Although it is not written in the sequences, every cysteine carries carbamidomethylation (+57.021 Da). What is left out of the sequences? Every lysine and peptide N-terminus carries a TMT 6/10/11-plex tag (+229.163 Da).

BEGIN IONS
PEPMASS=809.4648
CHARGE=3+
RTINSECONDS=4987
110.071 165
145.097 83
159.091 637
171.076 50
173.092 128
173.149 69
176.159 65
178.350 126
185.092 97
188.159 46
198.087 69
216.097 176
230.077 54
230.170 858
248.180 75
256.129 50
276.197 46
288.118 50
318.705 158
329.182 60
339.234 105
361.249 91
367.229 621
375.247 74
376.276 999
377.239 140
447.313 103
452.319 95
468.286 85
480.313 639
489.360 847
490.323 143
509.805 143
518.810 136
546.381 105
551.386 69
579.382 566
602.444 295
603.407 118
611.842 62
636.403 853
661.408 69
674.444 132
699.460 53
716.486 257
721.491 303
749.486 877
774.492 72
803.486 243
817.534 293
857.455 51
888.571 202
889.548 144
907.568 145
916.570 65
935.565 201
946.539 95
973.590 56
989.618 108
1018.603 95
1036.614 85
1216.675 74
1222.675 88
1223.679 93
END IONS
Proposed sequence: HLVGLWTADNTTATNLLK
Probability correct: 0.99
Close rivals: nothing close
Modifications: only the fixed ones
Bonds covered: 15 of 17
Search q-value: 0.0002
Protein match: DnaJ heat shock protein family (Hsp40) member C13 (Dnajc13, D4AFX7)
Residues: 636-653
Assignments: y1 (376.276), y2 (489.360), y3 (602.444), y4 (716.486), y5 (817.534), y6 (888.571), y7 (989.618), b1 (367.229), b2 (480.313), b3 (579.382), b4 (636.403), b4²⁺ (318.705), b5 (749.486), b5²⁺ (375.247), b6 (935.565), b6²⁺ (468.286), b7 (1036.614), b7²⁺ (518.810), b9 (1222.675), b9²⁺ (611.842), y4-NH3 (699.460), b7-H2O (1018.603), b7-H2O²⁺ (509.805), a1 (339.234), a2 (452.319), a3 (551.386), a5 (721.491), a6 (907.568), TA-CO internal (145.097), TA internal (173.092), NT-H2O internal (198.087), NT internal (216.097), DN internal (230.077), TAD internal (288.118), TNL internal (329.182), imm(H) (110.071), imm(W) (159.091), cleaved tag (230.170), b9 isotope (1223.679)

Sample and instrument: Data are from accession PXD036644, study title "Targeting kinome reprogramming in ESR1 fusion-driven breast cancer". Species in the dataset: Homo sapiens and Mus musculus. Conditions of this sample: material: patient-derived xenograft tumor; clinical group: ER-positive breast cancer; fraction: 04. Digestion was done with trypsin. Spectra were acquired by HCD fragmentation; the instrument was LTQ Orbitrap.